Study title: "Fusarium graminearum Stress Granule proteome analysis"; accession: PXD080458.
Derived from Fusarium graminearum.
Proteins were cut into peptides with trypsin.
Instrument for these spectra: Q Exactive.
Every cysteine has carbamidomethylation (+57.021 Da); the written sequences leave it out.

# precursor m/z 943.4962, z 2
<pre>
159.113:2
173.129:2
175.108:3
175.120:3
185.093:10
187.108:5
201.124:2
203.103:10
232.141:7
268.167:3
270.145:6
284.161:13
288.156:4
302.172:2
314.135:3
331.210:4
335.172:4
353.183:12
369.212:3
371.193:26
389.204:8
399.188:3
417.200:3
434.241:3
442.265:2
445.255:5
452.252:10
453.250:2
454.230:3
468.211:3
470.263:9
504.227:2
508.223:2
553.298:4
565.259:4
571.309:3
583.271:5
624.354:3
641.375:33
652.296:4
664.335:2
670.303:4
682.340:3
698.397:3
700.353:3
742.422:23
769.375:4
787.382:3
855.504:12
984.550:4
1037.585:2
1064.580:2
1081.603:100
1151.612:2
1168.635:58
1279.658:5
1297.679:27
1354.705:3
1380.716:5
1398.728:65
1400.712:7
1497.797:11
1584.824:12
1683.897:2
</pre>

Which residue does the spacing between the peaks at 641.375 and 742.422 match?
The match is threonine (T): gap 101.047, residue mass 101.048.

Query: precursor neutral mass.
1884.978 Da, calculated as (m/z − 1.00728) × 2.

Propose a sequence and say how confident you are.
TTVSVTESPEITPVNVGR (99%)

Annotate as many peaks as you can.
VS-CO internal at 159.113 | TV-CO internal at 173.129 | a2 at 175.108 | y1 at 175.120 | b2-H2O at 185.093 | VS internal at 187.108 | TV internal at 201.124 | b2 at 203.103 | y2 at 232.141 | TVS-H2O internal at 270.145 | b3-H2O at 284.161 | TVS internal at 288.156 | b3 at 302.172 | ESP internal at 314.135 | y3 at 331.210 | b4-H2O at 371.193 | b4 at 389.204 | SVTE internal at 417.200 | y4 at 445.255 | b5-H2O at 470.263 | b6-H2O at 571.309 | y6-NH3 at 624.354 | y6 at 641.375 | b7-H2O at 700.353 | y7 at 742.422 | b8-H2O at 787.382 | y8 at 855.504 | y9 at 984.550 | y10-NH3 at 1064.580 | y10 at 1081.603 | y11-NH3 at 1151.612 | y11 at 1168.635 | y12-H2O at 1279.658 | y12 at 1297.679 | y13-H2O at 1380.716 | y13 at 1398.728 | y14 at 1497.797 | y15 at 1584.824 | y16 at 1683.897

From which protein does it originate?
Fungal N-terminal domain-containing protein (FUG_LOCUS323901, A0A4U9EF04, Gibberella zeae), residues 204 to 221.

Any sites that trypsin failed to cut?
It has none.

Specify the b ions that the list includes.
b2, b3 and b4.

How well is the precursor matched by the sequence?
Calculated m/z 943.4969 implies an error of -0.8 ppm.